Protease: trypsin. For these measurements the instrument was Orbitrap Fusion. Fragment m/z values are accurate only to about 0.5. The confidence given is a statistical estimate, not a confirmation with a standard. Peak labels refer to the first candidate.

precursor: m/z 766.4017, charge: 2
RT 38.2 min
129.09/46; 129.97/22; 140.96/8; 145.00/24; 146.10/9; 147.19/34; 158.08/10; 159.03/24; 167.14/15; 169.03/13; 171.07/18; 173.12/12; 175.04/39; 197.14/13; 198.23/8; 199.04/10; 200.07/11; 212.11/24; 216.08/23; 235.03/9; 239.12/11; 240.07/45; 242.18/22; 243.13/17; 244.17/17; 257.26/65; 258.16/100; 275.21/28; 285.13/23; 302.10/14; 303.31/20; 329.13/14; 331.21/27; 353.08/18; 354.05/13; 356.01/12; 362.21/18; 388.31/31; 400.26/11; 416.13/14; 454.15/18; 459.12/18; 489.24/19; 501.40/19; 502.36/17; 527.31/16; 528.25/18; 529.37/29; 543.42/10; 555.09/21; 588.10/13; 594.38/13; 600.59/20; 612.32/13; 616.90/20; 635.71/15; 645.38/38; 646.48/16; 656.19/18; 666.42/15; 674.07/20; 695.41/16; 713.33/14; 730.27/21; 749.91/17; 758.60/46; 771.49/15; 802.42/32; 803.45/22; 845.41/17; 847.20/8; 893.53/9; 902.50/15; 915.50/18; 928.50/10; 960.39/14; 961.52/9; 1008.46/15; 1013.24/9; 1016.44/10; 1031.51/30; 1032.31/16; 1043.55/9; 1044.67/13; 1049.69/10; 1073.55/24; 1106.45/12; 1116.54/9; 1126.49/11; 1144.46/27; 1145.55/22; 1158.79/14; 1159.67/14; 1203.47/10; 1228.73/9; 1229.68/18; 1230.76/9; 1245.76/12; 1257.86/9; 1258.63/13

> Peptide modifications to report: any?
No, there is none to report.

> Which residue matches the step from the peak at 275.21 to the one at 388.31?
The separation is 113.10, consistent with leucine or isoleucine (L/I) at residue mass 113.08.

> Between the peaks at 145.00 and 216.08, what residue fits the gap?
That is a gap of 71.08, so it matches alanine (A) (residue mass 71.04).

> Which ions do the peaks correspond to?
147.19 (y1), 275.21 (y2), 388.31 (y3), 501.40 (y4), 802.42 (y7), 915.50 (y8), 1043.55 (y9), 1158.79 (y10), 1229.68 (y11), 145.00 (b2), 216.08 (b3), 489.24 (b6), 902.50 (b10), 1031.51 (b11), 129.09 (y1-H2O), 257.26 (y2-H2O), 258.16 (y2-NH3), 285.13 (b4-H2O), 713.33 (b8-NH3), 1032.31 (b11 isotope), 1230.76 (y11 isotope)

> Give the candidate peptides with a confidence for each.
SGASADKLGDELIQK (very strong)

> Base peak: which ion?
m/z 258.16 corresponds to y2-NH3, i.e. the last 2 residues (QK), charge 1+ after loss of ammonia.

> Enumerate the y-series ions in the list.
y1, y2, y3, y4, y7, y8, y9, y10 and y11.

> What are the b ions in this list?
b2, b3, b6, b10 and b11.